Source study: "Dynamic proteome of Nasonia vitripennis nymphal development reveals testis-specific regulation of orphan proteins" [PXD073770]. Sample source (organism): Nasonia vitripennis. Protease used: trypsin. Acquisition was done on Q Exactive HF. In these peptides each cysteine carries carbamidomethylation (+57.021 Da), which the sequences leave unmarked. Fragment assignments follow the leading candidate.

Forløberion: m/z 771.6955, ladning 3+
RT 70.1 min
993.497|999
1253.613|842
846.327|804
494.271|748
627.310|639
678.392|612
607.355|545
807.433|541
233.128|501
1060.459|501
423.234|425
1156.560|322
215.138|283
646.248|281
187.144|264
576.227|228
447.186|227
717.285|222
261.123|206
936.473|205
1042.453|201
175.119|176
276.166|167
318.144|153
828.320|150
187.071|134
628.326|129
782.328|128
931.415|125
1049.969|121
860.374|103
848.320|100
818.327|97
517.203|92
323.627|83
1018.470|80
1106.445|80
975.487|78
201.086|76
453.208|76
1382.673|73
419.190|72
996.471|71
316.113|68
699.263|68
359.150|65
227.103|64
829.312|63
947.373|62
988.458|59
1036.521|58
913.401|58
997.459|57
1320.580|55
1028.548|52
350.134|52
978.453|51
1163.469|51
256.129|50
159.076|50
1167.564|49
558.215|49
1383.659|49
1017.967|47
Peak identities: 159.076 -> int. GT; 175.119 -> y1; 187.071 -> int. GE; 187.144 -> a2; 201.086 -> int. EA; 215.138 -> b2; 227.103 -> int. EP; 233.128 -> int. PY-CO; 256.129 -> int. TPG; 261.123 -> int. PY; 276.166 -> y2; 316.113 -> int. GEE; 318.144 -> int. PYG; 350.134 -> int. YGE; 423.234 -> y3; 447.186 -> int. EPYG; 494.271 -> y4; 517.203 -> int. PGTGGM(ox); 576.227 -> int. PYGEE; 607.355 -> y5; 627.310 -> y11^2+; 678.392 -> y6; 807.433 -> y7; 860.374 -> b9; 913.401 -> b10-H2O; 931.415 -> b10; 936.473 -> y8; 975.487 -> y9-H2O; 993.497 -> y9; 1017.967 -> y20-CH4SO^2+; 1018.470 -> y20-CH4SO^2+ 13C; 1042.453 -> b11-H2O; 1049.969 -> y20^2+; 1060.459 -> b11; 1156.560 -> y10; 1253.613 -> y11; 1320.580 -> b13
Peptide call: ITPGTGGM(ox)EAEPYGEEALAFTR
Certainty: almost certain, 99%
Not ruled out: none
Theoretical neutral mass: 2312.0631 Da
Intensity explained: 76%
Measured neutral mass: 2312.065 Da